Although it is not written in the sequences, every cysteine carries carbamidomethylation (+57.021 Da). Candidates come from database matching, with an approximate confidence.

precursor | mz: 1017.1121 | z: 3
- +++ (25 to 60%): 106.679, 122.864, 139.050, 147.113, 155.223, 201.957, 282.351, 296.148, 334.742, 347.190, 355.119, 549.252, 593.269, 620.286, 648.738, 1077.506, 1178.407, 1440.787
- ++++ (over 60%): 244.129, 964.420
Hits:
#1 SGVYWSWNNQSGSFENELSQEASDAEK, highly likely, 90%
Modified residues: none | Molecular formula: C131H185N35O50 | Calculated monoisotopic mass: 3048.3010 Da | Bonds covered: 8 of 26 | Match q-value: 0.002 | Measured neutral mass: 3048.314 Da | Residues whose order the peaks leave open: S1-V3, Y4-W5, S6-E17, S19-E21, S23-D24, A25-E26
Peaks accounted for: {"y1": 147.113, "y3": 347.190, "y5": 549.252, "y6": 620.286, "y9": 964.420, "y10": 1077.506, "b3": 244.129, "b5": 593.269}

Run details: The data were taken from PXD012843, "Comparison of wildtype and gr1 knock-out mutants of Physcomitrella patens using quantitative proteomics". The sample was sourced from Physcomitrium patens. Sample details: material: protonema; treatment: high light; time: 1 h; mixed genotypes: wild type background (plastid roGFP2 sensor line) and gr1 knockout. Proteins were proteolysed with trypsin. Instrument: Q Exactive, HCD.